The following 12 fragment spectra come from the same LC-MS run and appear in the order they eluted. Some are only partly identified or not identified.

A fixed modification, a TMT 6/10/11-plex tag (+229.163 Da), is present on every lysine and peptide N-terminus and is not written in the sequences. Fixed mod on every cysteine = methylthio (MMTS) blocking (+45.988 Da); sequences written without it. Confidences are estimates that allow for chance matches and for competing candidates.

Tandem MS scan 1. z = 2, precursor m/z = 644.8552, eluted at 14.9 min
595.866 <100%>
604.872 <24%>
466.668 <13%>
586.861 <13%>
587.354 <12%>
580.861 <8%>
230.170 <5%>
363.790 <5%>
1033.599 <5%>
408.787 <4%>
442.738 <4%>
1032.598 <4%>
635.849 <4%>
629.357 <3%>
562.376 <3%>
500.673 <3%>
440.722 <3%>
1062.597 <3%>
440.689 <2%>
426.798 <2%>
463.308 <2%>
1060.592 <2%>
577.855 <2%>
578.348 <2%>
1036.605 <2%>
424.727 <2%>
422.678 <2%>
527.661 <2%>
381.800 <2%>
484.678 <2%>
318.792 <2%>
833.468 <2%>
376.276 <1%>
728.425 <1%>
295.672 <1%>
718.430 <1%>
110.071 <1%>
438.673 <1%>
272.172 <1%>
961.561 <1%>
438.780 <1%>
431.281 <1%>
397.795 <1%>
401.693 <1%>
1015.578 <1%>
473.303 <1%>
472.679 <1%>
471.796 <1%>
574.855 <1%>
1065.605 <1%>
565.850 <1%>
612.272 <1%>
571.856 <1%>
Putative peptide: SRSS[Phospho]VSK, probability 50%; SRS[Phospho]SVSK, probability 45%
Too few site-determining ions to place the modification firmly.
Protein: Reticulon-4 (Rtn4, Q99P72)
Observed mass: 1287.696 Da
Peak annotations, taking the likeliest candidate:
230.170 → whole tag
376.276 → y1
463.308 → y2
473.303 → b2
562.376 → y3
595.866 → p-H3PO4^2+
629.357 → b4-H3PO4
635.849 → p-H2O^2+
718.430 → y5-H3PO4
728.425 → b5-H3PO4

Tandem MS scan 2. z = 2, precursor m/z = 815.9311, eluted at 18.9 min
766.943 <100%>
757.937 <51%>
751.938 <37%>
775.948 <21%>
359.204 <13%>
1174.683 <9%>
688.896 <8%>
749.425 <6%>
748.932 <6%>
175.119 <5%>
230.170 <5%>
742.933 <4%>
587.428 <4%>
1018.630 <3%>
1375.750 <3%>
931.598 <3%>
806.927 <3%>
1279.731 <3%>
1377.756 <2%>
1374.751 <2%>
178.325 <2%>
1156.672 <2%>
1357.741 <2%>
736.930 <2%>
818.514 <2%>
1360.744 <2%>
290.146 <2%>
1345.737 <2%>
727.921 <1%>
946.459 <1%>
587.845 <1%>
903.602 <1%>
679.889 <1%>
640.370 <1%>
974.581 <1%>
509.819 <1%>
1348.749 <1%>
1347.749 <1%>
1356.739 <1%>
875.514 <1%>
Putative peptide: KSGSISSS[Phospho]PSR, probability 90%; KSGSISS[Phospho]SPSR, probability 10%
Too few site-determining ions to place the modification firmly.
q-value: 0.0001
Protein: Delta(14)-sterol reductase LBR (Lbr, Q3U9G9)
Observed mass: 1629.848 Da
Peak annotations, taking the likeliest candidate:
175.119 → y1
230.170 → whole tag
359.204 → y3
509.819 → b6^2+
587.428 → b1
587.845 → b8-H3PO4^2+
679.889 → b10-H3PO4^2+
766.943 → p-H3PO4^2+
806.927 → p-H2O^2+
818.514 → b4
903.602 → a5
931.598 → b5
946.459 → y10-H3PO4
1018.630 → b6
1174.683 → b8-H3PO4

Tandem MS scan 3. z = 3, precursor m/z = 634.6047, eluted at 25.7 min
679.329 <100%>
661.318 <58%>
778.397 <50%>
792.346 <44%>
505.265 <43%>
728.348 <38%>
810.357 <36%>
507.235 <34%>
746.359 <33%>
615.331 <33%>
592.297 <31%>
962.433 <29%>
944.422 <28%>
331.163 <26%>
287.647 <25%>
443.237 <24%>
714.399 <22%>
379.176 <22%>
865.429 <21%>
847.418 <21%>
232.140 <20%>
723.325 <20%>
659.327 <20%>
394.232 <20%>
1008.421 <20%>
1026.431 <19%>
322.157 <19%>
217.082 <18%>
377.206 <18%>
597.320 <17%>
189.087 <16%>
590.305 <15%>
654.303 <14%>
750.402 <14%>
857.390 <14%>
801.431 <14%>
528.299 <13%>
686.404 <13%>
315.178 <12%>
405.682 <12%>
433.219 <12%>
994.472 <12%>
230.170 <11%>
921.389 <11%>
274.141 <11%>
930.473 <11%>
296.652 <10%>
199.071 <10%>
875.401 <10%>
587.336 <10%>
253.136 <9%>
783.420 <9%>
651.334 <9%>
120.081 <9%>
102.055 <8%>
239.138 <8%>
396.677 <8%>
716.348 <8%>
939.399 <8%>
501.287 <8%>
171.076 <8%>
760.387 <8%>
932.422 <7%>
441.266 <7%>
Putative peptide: M[Oxidation]QSSVSESS[Phospho]FQM[Oxidation]GR, probability 98%
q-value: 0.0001
Protein: Synaptopodin-2 (Synpo2, Q91YE8)
Observed mass: 1900.792 Da
Peak annotations:
102.055 → immonium E
120.081 → immonium F
189.087 → int. SE-CO
199.071 → int. SE-H2O
217.082 → int. SE
230.170 → whole tag
232.140 → y2
274.141 → int. SSV
315.178 → y3-CH4SO
377.206 → b1
379.176 → y3
405.682 → y7-H3PO4^2+
441.266 → b2-CH4SO
443.237 → y4-CH4SO
505.265 → b2
507.235 → y4
528.299 → b3-CH4SO
590.305 → y5-CH4SO
592.297 → b3
615.331 → b4-CH4SO
651.334 → a4
654.303 → y5
661.318 → b4-H2O
679.329 → b4
714.399 → b5-CH4SO
723.325 → y6-H3PO4
750.402 → a5
760.387 → b5-H2O
778.397 → b5
801.431 → b6-CH4SO
810.357 → y7-H3PO4
847.418 → b6-H2O
865.429 → b6
930.473 → b7-CH4SO
939.399 → y8-H3PO4
994.472 → b7
1026.431 → y9-H3PO4

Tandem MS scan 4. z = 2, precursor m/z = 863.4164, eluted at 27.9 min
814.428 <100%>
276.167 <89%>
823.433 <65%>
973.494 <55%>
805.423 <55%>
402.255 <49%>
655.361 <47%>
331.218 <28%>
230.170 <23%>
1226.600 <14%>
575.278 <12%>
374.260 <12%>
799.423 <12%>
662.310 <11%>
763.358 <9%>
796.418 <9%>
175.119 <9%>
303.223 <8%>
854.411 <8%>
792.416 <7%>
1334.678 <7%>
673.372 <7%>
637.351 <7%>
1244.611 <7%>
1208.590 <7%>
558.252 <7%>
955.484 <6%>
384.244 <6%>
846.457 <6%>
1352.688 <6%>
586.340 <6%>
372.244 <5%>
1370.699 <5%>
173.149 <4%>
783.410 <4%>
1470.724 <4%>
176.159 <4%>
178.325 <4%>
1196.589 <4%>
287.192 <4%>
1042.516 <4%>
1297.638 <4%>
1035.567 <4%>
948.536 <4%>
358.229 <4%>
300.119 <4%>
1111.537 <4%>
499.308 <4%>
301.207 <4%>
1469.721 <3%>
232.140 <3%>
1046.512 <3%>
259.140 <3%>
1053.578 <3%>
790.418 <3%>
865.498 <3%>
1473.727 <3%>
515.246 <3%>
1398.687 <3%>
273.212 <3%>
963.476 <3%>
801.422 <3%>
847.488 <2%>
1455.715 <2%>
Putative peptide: TAPSS[Phospho]PLTSPSDTR, probability 99%
Protein: Testis-expressed protein 2 (Tex2, Q6ZPJ0)
Observed mass: 1724.818 Da
Peak annotations:
175.119 → y1
230.170 → whole tag
259.140 → y2-NH3
276.167 → y2
300.119 → int. PSD
303.223 → a1
331.218 → b1
374.260 → a2
384.244 → b2-H2O
402.255 → b2
499.308 → b3
558.252 → y5-NH3
575.278 → y5
586.340 → b4
655.361 → b5-H3PO4
662.310 → y6
763.358 → y7
814.428 → p-H3PO4^2+
854.411 → p-H2O^2+
865.498 → b7-H3PO4
955.484 → y9-H2O
963.476 → b7
973.494 → y9
1042.516 → y10-H3PO4
1046.512 → b8-H2O
1053.578 → b9-H3PO4
1226.600 → y12-H3PO4
1297.638 → y13-H3PO4
1352.688 → b12-H3PO4

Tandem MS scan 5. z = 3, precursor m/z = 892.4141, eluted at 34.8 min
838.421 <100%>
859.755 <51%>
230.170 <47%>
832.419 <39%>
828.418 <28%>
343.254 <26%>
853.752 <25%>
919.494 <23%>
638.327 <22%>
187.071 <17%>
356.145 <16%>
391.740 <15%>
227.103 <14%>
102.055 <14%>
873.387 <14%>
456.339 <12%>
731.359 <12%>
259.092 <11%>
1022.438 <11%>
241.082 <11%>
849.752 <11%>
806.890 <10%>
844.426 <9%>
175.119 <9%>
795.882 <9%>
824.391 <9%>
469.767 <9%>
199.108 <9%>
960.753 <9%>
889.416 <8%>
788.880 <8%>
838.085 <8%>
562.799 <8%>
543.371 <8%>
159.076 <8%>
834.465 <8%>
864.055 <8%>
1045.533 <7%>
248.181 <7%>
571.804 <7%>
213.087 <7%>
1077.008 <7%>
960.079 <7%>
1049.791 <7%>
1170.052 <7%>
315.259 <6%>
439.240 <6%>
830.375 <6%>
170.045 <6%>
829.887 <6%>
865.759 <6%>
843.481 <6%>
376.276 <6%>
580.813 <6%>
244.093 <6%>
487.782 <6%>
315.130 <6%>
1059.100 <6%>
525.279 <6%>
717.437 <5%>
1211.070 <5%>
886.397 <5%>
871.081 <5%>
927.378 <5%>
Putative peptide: IISSSSDGSNM[Oxidation]EGESS[Phospho]YSKR, probability 40%; IISSSSDGSNM[Oxidation]EGES[Phospho]SYSKR, probability 25%; IISSSSDGSNM[Oxidation]EGESSYS[Phospho]KR, probability 15%; IISSSSDGS[Phospho]NM[Oxidation]EGESSYSKR, probability 5%
Too few site-determining ions to place the modification firmly.
Protein: Seminal vesicle secretory protein 4 (Svs4, P18419)
Observed mass: 2674.220 Da
Peak annotations, taking the likeliest candidate:
102.055 → immonium E
175.119 → y1
230.170 → whole tag
315.259 → a1
343.254 → b1
391.740 → y4^2+
456.339 → b2
469.767 → y6-H3PO4^2+
543.371 → b3
562.799 → y8-H3PO4^2+
717.437 → b5
829.887 → y13-H3PO4^2+
859.755 → p-H3PO4^3+
871.081 → p-CH4SO^3+
919.494 → b7
927.378 → y14-H2O^2+
1045.533 → b9-H2O

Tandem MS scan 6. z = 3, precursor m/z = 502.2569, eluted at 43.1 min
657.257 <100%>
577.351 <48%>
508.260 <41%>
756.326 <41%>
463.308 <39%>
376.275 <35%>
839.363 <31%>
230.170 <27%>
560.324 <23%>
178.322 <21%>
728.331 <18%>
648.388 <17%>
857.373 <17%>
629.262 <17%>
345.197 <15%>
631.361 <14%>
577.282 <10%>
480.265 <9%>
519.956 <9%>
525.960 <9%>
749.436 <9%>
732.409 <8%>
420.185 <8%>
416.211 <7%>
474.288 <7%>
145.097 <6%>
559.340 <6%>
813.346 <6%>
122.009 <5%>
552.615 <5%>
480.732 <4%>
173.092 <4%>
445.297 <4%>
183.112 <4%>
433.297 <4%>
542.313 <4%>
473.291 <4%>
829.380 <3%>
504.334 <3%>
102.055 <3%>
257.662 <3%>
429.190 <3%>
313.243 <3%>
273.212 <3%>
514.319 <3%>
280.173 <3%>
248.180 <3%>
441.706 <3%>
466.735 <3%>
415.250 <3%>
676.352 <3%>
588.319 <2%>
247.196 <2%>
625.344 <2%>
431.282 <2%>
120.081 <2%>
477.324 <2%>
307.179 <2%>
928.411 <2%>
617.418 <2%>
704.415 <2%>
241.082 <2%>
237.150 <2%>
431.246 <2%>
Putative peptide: DYCVTANSK, probability 99%
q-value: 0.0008
Protein: L-lactate dehydrogenase A chain (Ldha, P06151)
Observed mass: 1503.749 Da
Peak annotations:
145.097 → int. TA-CO
173.092 → int. TA
230.170 → whole tag
280.173 → y3-H2O^2+
345.197 → b1
376.275 → y1
445.297 → y2-H2O
463.308 → y2
480.265 → a2
508.260 → b2
559.340 → y3-H2O
560.324 → y3-NH3
577.351 → y3
629.262 → a3
631.361 → y4-NH3
648.388 → y4
657.257 → b3
728.331 → a4
732.409 → y5-NH3
749.436 → y5
756.326 → b4
829.380 → a5
839.363 → b5-H2O
857.373 → b5
928.411 → b6

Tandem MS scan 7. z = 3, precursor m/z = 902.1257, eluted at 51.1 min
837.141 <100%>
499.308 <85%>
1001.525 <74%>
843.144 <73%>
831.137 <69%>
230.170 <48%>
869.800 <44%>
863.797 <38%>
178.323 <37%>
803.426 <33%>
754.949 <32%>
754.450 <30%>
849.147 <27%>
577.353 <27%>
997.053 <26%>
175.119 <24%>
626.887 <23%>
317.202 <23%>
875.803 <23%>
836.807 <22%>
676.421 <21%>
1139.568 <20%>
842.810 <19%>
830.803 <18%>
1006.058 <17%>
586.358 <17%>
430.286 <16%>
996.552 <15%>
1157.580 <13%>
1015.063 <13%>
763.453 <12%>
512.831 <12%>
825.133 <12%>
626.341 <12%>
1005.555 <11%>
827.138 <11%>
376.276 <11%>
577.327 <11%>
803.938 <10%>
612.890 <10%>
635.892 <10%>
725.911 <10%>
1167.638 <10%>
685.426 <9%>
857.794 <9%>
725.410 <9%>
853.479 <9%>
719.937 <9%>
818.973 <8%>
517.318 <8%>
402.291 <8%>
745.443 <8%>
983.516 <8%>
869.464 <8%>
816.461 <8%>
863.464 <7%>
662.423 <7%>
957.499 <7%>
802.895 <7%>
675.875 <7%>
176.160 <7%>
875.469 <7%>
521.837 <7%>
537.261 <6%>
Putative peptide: SLS[Phospho]PAKEVVSS[Phospho]PTPESTTLR, probability 90%; SLS[Phospho]PAKEVVSSPT[Phospho]PESTTLR, probability 5%
Too few site-determining ions to place the modification firmly.
Protein: Striated muscle-specific serine/threonine-protein kinase (Speg, Q62407)
Observed mass: 2703.355 Da
Peak annotations, taking the likeliest candidate:
175.119 → y1
230.170 → whole tag
317.202 → b1
402.291 → a2
430.286 → b2
499.308 → b3-H3PO4
512.831 → b6-H3PO4^2+
577.327 → y5
577.353 → b7-H3PO4^2+
626.341 → b7^2+
626.887 → b8-H3PO4^2+
675.875 → b8^2+
676.421 → b9-H3PO4^2+
719.937 → b10-H3PO4^2+
725.410 → b9^2+
725.911 → b9^2+ isotope
803.426 → y7
869.464 → p-H3PO4^3+
983.516 → y9-H2O
1001.525 → y9
1005.555 → y17-H3PO4^2+
1006.058 → y17-H3PO4^2+ isotope
1157.580 → y11-H3PO4

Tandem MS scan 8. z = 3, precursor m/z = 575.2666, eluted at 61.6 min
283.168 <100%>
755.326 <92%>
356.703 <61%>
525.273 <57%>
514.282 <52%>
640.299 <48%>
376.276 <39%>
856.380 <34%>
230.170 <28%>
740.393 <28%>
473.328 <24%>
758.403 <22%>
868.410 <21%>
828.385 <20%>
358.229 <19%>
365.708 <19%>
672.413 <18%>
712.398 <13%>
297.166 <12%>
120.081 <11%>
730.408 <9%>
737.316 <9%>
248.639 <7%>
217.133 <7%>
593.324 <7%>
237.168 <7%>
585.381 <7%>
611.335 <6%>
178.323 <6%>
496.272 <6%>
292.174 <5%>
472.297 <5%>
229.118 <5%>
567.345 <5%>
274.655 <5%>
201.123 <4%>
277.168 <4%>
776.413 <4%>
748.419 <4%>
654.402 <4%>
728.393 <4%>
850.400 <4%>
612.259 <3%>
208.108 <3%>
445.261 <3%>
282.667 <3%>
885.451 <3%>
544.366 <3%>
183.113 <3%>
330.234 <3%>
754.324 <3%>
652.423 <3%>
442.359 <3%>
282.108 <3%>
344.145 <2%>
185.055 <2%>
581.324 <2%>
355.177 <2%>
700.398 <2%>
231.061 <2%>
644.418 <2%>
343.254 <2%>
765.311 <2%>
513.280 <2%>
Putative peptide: QSS[Phospho]PFLDDCK, probability 98%
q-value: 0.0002
Protein: RNA-binding protein 20 (Rbm20, Q3UQS8)
Observed mass: 1722.778 Da
Peak annotations:
120.081 → immonium F
201.123 → int. LD-CO
229.118 → int. LD
230.170 → whole tag
231.061 → int. DD
330.234 → a1
344.145 → int. LDD
358.229 → b1
376.276 → y1
445.261 → b2
514.282 → b3-H3PO4
525.273 → y2
611.335 → b4-H3PO4
612.259 → b3
640.299 → y3
737.316 → y4-H2O
755.326 → y4
758.403 → b5-H3PO4
828.385 → a5
850.400 → y5-H2O
856.380 → b5
868.410 → y5

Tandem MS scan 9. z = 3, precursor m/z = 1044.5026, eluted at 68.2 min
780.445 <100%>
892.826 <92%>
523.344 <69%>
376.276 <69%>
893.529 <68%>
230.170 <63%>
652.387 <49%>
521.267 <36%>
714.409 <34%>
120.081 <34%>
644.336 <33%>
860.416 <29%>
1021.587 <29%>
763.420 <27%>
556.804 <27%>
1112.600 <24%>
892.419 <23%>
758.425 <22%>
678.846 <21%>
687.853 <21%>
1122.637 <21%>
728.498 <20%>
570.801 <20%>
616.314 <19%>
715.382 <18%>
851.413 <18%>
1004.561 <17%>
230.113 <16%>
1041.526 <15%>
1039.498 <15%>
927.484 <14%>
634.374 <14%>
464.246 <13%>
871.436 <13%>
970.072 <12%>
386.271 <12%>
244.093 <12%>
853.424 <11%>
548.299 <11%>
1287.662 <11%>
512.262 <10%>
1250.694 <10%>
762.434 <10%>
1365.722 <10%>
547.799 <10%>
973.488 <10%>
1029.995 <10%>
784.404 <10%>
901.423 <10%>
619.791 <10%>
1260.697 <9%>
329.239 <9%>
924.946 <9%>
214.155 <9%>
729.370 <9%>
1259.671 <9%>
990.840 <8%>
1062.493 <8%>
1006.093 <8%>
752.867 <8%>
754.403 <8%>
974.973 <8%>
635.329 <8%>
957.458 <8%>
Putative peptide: RAGAEGSS[Phospho]NVFSM[Oxidation]FDQTQIQEFK, probability 70%; RAGAEGS[Phospho]SNVFSM[Oxidation]FDQTQIQEFK, probability 25%
Too few site-determining ions to place the modification firmly.
Protein: Myosin regulatory light chain 11 (Myl11, P97457)
Observed mass: 3130.486 Da
Peak annotations, taking the likeliest candidate:
120.081 → immonium F
230.113 → int. QT
230.170 → whole tag
244.093 → int. DQ
376.276 → y1
386.271 → b1
464.246 → b8-H3PO4^2+
521.267 → b9-H3PO4^2+
523.344 → y2
570.801 → b10-H3PO4^2+
619.791 → b10^2+
634.374 → y3-H2O
644.336 → b11-H3PO4^2+
652.387 → y3
687.853 → b12-H3PO4^2+
714.409 → b5
754.403 → b6-NH3
762.434 → y4-H2O
763.420 → y4-NH3
780.445 → y4
892.419 → b15-H3PO4^2+
893.529 → y5
927.484 → b8-H3PO4
1004.561 → y6-NH3
1021.587 → y6
1041.526 → b9-H3PO4
1122.637 → y7
1250.694 → y8
1287.662 → b11-H3PO4
1365.722 → y9

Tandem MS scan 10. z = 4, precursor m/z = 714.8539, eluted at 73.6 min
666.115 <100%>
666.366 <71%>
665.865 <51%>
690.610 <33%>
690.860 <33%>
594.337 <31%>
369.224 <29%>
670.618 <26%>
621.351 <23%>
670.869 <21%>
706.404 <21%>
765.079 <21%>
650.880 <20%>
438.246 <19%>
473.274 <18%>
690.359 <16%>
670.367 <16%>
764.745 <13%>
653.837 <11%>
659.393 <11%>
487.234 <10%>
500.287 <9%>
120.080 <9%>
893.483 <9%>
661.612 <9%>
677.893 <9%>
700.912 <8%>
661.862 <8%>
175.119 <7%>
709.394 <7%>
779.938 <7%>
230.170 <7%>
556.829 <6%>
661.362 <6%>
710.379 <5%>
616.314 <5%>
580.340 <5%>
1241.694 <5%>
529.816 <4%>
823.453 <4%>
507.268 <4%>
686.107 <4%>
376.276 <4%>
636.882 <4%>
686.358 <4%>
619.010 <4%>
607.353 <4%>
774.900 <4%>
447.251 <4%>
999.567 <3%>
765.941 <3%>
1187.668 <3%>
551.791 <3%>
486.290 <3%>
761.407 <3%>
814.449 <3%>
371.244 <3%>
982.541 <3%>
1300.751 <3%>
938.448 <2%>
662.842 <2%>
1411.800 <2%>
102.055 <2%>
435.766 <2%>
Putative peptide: LRLEEELELGFSAS[Phospho]PPSRS[Phospho]PPR, probability 60%; LRLEEELELGFSAS[Phospho]PPS[Phospho]RSPPR, probability 30%; LRLEEELELGFS[Phospho]ASPPSRS[Phospho]PPR, probability 5%
Too few site-determining ions to place the modification firmly.
Protein: Titin (Ttn, A2ASS6)
Observed mass: 2855.386 Da
Peak annotations, taking the likeliest candidate:
102.055 → immonium E
120.080 → immonium F
175.119 → y1
230.170 → whole tag
369.224 → y3
371.244 → b4^2+
435.766 → b5^2+
438.246 → y4-H3PO4
487.234 → y8^2+
500.287 → b6^2+
556.829 → b7^2+
621.351 → b8^2+
677.893 → b9^2+
690.359 → p-H3PO4^4+
690.610 → p-H3PO4^4+ isotope
690.860 → p-H3PO4^4+ 2nd isotope
706.404 → b10^2+
779.938 → b11^2+
814.449 → b12-H2O^2+
823.453 → b12^2+
893.483 → b14-H3PO4^2+
982.541 → b6-NH3
999.567 → b6
1241.694 → b8
1411.800 → b10

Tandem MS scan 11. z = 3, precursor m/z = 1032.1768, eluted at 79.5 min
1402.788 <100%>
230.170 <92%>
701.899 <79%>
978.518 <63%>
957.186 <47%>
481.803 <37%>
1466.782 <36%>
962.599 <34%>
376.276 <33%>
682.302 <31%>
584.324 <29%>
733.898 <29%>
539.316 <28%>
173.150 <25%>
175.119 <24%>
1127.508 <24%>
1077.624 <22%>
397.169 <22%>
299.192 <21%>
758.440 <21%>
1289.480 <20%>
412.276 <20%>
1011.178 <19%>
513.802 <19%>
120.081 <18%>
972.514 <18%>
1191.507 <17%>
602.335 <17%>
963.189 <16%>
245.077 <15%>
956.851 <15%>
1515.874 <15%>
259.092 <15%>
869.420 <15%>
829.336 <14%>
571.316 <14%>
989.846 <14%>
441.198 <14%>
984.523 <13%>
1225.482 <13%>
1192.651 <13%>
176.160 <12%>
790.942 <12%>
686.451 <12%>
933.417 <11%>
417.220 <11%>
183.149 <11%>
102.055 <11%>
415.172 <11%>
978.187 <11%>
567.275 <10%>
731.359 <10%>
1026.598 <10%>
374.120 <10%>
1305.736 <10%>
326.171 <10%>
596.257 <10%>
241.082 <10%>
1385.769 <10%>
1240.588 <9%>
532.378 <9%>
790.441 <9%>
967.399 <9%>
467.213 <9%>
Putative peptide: S[Phospho]LGDM[Oxidation]SDEELLLPIDDYLAM[Oxidation]KR, probability 99%
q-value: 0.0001
Protein: Titin (Ttn, A2ASS6)
Observed mass: 3093.509 Da
Peak annotations:
102.055 → immonium E
175.119 → y1
230.170 → whole tag
326.171 → int. PID
374.120 → int. DEE
397.169 → b1
412.276 → b2-H3PO4
441.198 → int. PIDD
481.803 → y6-CH4SO^2+
513.802 → y6^2+
532.378 → y2
539.316 → y7-CH4SO^2+
567.275 → b3
571.316 → y7^2+
584.324 → b4-H3PO4
682.302 → b4
686.451 → y4-CH4SO
701.899 → y10-CH4SO^2+
731.359 → b5-H3PO4
733.898 → y10^2+
758.440 → y11-CH4SO^2+
790.441 → y11^2+
790.942 → y11^2+ isotope
829.336 → b5
933.417 → b7-H3PO4
962.599 → y6-CH4SO
967.399 → b7-CH4SO
1026.598 → y6
1077.624 → y7-CH4SO
1191.507 → b9-H3PO4
1192.651 → y8-CH4SO
1225.482 → b9-CH4SO
1289.480 → b9
1305.736 → y9-CH4SO
1402.788 → y10-CH4SO
1466.782 → y10
1515.874 → y11-CH4SO

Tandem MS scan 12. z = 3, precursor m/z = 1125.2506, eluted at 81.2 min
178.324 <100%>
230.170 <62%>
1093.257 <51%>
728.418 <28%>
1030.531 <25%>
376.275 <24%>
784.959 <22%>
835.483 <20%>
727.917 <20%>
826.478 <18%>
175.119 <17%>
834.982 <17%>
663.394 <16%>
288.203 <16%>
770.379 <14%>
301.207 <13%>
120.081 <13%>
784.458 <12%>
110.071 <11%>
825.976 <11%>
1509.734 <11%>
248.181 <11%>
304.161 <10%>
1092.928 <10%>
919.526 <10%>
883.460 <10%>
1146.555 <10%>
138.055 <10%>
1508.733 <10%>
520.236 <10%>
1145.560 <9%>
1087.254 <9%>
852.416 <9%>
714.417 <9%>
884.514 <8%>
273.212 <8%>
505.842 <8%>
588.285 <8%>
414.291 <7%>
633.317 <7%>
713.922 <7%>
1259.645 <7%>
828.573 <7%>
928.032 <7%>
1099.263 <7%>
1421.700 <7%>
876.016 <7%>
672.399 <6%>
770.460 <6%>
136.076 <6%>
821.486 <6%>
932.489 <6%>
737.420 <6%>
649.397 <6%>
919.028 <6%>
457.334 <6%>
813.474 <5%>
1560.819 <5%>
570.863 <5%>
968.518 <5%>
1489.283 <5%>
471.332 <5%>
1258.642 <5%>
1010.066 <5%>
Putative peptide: ALGKIS[Phospho]EGEELTVSYIDFLHLSEER, probability 99%
Protein: Histone-lysine N-methyltransferase Smyd1 (Smyd1, P97443)
Observed mass: 3372.730 Da
Peak annotations:
110.071 → immonium H
120.081 → immonium F
136.076 → immonium Y
175.119 → y1
230.170 → whole tag
273.212 → a1
301.207 → b1
304.161 → y2
414.291 → b2
471.332 → b5^2+
505.842 → b6-H3PO4^2+
520.236 → y4
633.317 → y5
663.394 → b9-H3PO4^2+
727.917 → b10-H3PO4^2+
728.418 → b10-H3PO4^2+ isotope
770.379 → y6
784.458 → b11-H3PO4^2+
784.959 → b11-H3PO4^2+ isotope
828.573 → b4
834.982 → b12-H3PO4^2+
835.483 → b12-H3PO4^2+ isotope
883.460 → y7
884.514 → b13-H3PO4^2+
928.032 → b14-H3PO4^2+
1030.531 → y8
1145.560 → y9
1146.555 → y9 isotope
1258.642 → y10
1259.645 → y10 isotope
1421.700 → y11
1508.733 → y12
1509.734 → y12 isotope

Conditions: organism=Mus musculus. The study asks how the natural compound Corylin delays aging in mice, using proteome, phosphoproteome and lysine acetylome profiling of quadriceps, kidney and liver from male and female mice. Young, aged, and aged Corylin-treated mice are compared, with samples multiplexed by TMT 10-plex labeling alongside a pooled reference channel. These runs are the phosphoproteome part. Protease for the digest: trypsin. MS/MS acquired on Orbitrap Fusion Lumos.